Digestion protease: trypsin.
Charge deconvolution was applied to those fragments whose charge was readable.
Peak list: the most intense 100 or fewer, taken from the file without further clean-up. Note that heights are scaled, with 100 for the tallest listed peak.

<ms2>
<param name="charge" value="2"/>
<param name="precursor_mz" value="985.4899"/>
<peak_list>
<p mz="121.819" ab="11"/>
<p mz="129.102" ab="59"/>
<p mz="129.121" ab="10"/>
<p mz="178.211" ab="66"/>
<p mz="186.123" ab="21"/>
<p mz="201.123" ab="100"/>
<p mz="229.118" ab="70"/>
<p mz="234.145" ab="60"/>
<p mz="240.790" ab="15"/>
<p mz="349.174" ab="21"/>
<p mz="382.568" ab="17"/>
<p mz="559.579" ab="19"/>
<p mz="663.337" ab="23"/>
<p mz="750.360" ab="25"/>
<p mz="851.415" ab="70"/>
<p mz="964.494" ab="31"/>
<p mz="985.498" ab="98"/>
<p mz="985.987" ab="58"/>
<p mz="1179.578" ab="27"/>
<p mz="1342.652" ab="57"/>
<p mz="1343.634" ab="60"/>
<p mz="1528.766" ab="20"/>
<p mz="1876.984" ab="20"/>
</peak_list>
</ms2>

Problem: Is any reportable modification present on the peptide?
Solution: The answer is no.

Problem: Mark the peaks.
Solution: 234.145 [y(2) +SK] | 349.174 [y(3) +D] | 663.337 [y(6) +SNL] | 750.360 [y(7) +S] | 851.415 [y(8) +T] | 964.494 [y(9) +L] | 1179.578 [y(11) +SQ] | 1342.652 [y(12) +Y] | 229.118 [b(2) +DI] | 129.102 [y(1)-H2O] | 201.123 [a(2)] | 985.498 [precursor^2] | 186.123 [int GK]

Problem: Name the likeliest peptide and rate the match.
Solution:
  DIVDGKYSQLTSSNLDSK (0.99)